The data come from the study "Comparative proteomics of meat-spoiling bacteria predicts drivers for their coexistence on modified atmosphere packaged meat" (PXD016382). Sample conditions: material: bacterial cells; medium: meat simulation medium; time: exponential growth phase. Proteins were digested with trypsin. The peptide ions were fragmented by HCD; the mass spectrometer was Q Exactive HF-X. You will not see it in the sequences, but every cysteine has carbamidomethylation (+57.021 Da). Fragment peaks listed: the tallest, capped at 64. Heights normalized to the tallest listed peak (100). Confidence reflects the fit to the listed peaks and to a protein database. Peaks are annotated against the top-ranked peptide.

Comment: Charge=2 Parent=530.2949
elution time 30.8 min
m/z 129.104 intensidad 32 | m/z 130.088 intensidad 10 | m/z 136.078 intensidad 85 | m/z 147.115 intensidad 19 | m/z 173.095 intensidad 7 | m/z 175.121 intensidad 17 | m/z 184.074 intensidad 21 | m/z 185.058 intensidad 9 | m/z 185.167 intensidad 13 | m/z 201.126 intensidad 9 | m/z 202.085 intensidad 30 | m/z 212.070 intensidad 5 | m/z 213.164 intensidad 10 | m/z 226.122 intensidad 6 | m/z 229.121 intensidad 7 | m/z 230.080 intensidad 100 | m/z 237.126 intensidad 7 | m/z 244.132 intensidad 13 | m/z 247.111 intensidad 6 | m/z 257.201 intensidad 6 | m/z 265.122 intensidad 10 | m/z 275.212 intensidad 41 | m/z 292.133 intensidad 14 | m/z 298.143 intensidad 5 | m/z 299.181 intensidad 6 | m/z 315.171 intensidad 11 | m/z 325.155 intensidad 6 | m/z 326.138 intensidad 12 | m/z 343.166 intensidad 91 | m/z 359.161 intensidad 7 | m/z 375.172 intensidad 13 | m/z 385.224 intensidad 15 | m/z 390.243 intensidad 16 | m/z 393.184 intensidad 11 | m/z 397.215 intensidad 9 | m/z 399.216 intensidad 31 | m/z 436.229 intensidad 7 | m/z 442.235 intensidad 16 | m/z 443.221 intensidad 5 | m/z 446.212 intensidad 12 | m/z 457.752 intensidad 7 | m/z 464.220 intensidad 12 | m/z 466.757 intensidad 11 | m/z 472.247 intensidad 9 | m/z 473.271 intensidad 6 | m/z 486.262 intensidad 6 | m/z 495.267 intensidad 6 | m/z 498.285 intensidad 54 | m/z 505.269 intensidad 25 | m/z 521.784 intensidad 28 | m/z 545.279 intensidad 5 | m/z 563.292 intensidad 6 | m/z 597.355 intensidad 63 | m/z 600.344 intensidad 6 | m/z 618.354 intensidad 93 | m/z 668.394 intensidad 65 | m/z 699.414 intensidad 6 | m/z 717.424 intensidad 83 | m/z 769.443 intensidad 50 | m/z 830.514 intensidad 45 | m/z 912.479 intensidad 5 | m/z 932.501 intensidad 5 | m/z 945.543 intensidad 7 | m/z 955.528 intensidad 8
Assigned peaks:
y1 147.115
y2 275.212
y3 390.243
y4 505.269
y5 618.354
y6 717.424
y7 830.514
y8 945.543
y8²⁺ 473.271
b2 230.080
b3 343.166
b4 442.235
y1-H2O 129.104
y1-NH3 130.088
y2-H2O 257.201
y4-H2O²⁺ 244.132
y5-H2O 600.344
y6-H2O 699.414
b2-H2O 212.070
b3-H2O 325.155
b3-NH3 326.138
a2 202.085
a3 315.171
parent-NH3²⁺ 521.784
internal LV-CO 185.167
internal DL-CO 201.126
internal LV 213.164
internal DL 229.121
internal DDK 359.161
internal VIDD 443.221
internal IDDK 472.247
Top hit: NDLVIDDKK - almost certain, 99%
Mods: none; Chemical formula: C45H78N12O17; Calculated mass: 1058.5608 Da; Matched intensity: 56%; Bonds covered: 8 of 8; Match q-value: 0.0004; Neutral mass: 1058.575 Da
Probable second peptide in the scan: AGYTAVVSHR, 2+, precursor 530.79. Ions: y1 175.121, b3 292.133, b4 393.184, y3 399.216, b5 464.220, y4 498.285, b6 563.292, y5 597.355, y6 668.394, y7 769.443